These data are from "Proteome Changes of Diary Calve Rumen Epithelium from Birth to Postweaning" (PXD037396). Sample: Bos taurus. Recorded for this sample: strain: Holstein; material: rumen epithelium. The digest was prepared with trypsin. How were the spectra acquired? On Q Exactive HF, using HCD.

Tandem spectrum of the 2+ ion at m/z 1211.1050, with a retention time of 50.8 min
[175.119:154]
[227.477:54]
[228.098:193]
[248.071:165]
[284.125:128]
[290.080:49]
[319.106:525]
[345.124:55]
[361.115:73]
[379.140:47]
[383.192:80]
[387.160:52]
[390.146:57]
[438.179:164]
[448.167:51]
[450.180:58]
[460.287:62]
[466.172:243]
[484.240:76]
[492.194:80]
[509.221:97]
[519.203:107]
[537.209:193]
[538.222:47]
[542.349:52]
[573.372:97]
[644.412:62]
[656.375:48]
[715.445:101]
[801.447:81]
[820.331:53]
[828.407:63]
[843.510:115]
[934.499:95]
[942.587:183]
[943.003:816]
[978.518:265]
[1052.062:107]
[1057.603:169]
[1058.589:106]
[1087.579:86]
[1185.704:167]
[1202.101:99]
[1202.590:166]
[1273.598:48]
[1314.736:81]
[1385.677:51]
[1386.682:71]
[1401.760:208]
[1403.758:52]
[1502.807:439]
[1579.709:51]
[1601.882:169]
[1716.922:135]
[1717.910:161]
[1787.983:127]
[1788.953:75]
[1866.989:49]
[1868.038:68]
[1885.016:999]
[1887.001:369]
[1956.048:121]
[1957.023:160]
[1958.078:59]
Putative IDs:
1. SC[+57.0215]AFAPADVTSEKDVQAALTLAR, secure, 99%
Modified residues: carbamidomethylation on C2
Mass error: -2.1 ppm
Matched intensity: 77%
Source protein: 3-hydroxyacyl-CoA dehydrogenase type-2 (HSD17B10, O02691)
Residues: 57-79
Order not fixed by the main ion series: S1-C2, T20-A22
Annotation:
y_18: 1885.02
y_18++: 943.00
b_3: 319.11
y_14: 1502.81
y_19++: 978.52
b_4: 466.17
y_13: 1401.76
b_5: 537.21
y_9: 942.59
y_15: 1601.88
y_10: 1057.60
y_11: 1185.70
prec-NH3++: 1202.59
b_2: 248.07
a_4: 438.18
y_1: 175.12
y_16: 1716.92
internal PAD: 284.13
y_17: 1787.98
y_19: 1956.05
y_8: 843.51
b_5-H2O: 519.20
y_20++: 1052.06
y_7: 715.45
prec-H2O++: 1202.10
y_5: 573.37
a_5: 509.22
y_18-NH3++: 934.50
y_21++: 1087.58
y_12: 1314.74
y_15++: 801.45
internal PADV: 383.19
internal PADVT: 484.24
y_6: 644.41
y_4: 460.29
internal C[+57.0215]AFA: 450.18
b_8: 820.33
b_4-H2O: 448.17
y_18-H2O: 1866.99